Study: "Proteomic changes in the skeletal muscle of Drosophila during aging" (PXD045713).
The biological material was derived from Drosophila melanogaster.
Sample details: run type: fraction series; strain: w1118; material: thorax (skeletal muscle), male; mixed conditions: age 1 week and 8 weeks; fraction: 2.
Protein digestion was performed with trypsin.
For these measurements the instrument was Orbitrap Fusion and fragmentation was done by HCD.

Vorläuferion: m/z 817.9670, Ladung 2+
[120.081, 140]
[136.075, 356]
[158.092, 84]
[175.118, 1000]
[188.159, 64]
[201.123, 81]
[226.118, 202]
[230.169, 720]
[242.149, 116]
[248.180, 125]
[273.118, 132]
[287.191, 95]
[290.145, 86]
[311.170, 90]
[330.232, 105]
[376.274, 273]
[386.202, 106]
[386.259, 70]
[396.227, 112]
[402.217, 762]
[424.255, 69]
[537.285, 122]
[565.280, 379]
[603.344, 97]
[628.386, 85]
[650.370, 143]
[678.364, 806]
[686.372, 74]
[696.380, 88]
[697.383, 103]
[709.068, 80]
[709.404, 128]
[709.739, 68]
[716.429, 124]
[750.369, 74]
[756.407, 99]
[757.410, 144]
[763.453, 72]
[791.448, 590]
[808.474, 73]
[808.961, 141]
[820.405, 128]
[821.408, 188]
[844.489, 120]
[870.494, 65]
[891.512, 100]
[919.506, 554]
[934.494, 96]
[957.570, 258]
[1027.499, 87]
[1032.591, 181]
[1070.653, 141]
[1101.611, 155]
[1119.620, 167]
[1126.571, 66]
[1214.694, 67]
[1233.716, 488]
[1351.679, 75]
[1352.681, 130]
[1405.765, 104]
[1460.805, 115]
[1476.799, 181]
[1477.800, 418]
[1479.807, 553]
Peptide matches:
* (+229.16)-GDYLLQLSLLDR (0.99)
PTMs: a TMT 6/10/11-plex tag on the N-terminus
Monoisotopic mass: 1633.9242 Da
Error: -2.9 ppm
Share of listed intensity explained: 66%
Bond coverage: 10 of 11
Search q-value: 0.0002
Neutral mass: 1633.919 Da
Stretches of unproven order: none
Assignments:
Imm-Y 136.075
y(1)-NH3 158.092
y(1) 175.118
internal LS 201.123
intact tag 230.169
internal LQ 242.149
y(2)-NH3 273.118
b(1) 287.191
y(2) 290.145
y(3)-NH3 386.202
b(2) 402.217
a(3) 537.285
b(3) 565.280
y(5) 603.344
a(4) 650.370
b(4) 678.364
y(6) 716.429
a(5) 763.453
b(5) 791.448
prec-H2O++ 808.961
y(7) 844.489
a(6) 891.512
b(6) 919.506
y(8) 957.570
b(7) 1032.591
y(9) 1070.653
b(8)-H2O 1101.611
b(8) 1119.620
b(9)-H2O 1214.694
y(10) 1233.716
b(11) 1460.805